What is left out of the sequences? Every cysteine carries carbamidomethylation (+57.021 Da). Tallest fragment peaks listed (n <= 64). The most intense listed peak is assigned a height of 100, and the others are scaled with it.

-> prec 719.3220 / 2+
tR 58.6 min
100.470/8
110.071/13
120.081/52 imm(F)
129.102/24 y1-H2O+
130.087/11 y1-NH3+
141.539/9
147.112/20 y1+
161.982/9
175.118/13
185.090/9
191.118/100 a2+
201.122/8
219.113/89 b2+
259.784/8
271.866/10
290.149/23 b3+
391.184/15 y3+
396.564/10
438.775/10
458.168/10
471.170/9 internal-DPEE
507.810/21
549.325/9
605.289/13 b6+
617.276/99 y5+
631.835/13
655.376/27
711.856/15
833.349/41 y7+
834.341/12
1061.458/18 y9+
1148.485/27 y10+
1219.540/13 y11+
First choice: AFASDITDPEEDK - high, 99%
Mods: none | Calculated monoisotopic mass: 1436.6307 Da | Precursor error: -0.9 ppm | Bonds covered: 7 of 12 | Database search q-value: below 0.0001 | Protein: S-arrestin (Sag, P20443) | Residues: 152-164 | Taxon: Mus musculus

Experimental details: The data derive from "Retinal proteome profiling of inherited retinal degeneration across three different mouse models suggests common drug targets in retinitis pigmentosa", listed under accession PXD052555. Sample: Mus musculus. Recorded for this sample: material: retina; genotype: wild type; health: healthy; time: postnatal day 38; setting: dark rearing to postnatal day 28, then cyclic light rearing for 9 days; sex: male. Digestion: trypsin. Instrument: Q Exactive; fragmentation: HCD.